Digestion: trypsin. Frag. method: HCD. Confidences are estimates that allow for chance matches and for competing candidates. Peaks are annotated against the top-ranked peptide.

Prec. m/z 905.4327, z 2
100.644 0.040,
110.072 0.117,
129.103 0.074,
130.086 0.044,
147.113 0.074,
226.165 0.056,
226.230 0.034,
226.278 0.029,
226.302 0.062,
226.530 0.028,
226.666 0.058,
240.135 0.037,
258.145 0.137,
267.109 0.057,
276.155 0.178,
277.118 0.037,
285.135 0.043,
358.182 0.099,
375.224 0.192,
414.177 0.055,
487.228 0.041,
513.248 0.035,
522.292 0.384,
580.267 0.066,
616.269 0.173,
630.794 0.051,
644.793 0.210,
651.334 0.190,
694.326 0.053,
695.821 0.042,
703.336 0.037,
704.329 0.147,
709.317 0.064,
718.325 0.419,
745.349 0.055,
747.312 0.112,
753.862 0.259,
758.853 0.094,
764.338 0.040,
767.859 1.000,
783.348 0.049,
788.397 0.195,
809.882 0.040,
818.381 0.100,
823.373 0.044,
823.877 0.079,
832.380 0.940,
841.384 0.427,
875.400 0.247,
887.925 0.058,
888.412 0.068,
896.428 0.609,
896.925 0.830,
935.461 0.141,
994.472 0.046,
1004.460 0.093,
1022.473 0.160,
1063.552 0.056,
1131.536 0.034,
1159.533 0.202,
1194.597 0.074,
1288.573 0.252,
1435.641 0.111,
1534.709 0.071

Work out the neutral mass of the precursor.
The calculation (m/z − 1.00728) × 2 returns 1808.851 Da.

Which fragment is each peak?
147.113 = y1+ +K, 276.155 = y2+ +E, 375.224 = y3+ +V, 522.292 = y4+ +F, 651.334 = y5+ +E, 788.397 = y6+ +H, 935.461 = y7+ +F, 1063.552 = y8+ +K, 1194.597 = y9+ +M, 358.182 = b3+ +SNR, 487.228 = b4+ +E, 616.269 = b5+ +E, 747.312 = b6+ +M, 875.400 = b7+ +K, 1022.473 = b8+ +F, 1159.533 = b9+ +H, 580.267 = b9++, 1288.573 = b10+ +E, 644.793 = b10++, 1435.641 = b11+ +F, 718.325 = b11++, 1534.709 = b12+ +V, 767.859 = b12++, 832.380 = b13++ +E, 129.103 = y1-H2O+, 130.086 = y1-NH3+, 258.145 = y2-H2O+, 1004.460 = b8-H2O+, 709.317 = b11-H2O++, 758.853 = b12-H2O++, 823.373 = b13-H2O++, 994.472 = a8+, 1131.536 = a9+, 896.428 = prec-H2O++, 896.925 = prec-NH3++, 267.109 = int. HE, 277.118 = int. EF, 285.135 = int. FH, 414.177 = int. FHE, 513.248 = int. HEFV, 110.072 = imm. H, 823.877 = b13-H2O++ isotope

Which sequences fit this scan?
SNREEMKFHEFVEK
Conf.: 99%

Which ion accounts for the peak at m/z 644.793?
Identity of m/z 644.793: b10++ - the first 10 residues (SNREEMKFHE), charge 2+.

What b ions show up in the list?
b3, b4, b5, b6, b7, b8, b9, b10, b11, b12 and b13.

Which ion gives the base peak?
The peak at m/z 767.859 is assigned to b12++, which represents the first 12 residues (SNREEMKFHEFV), charge 2+.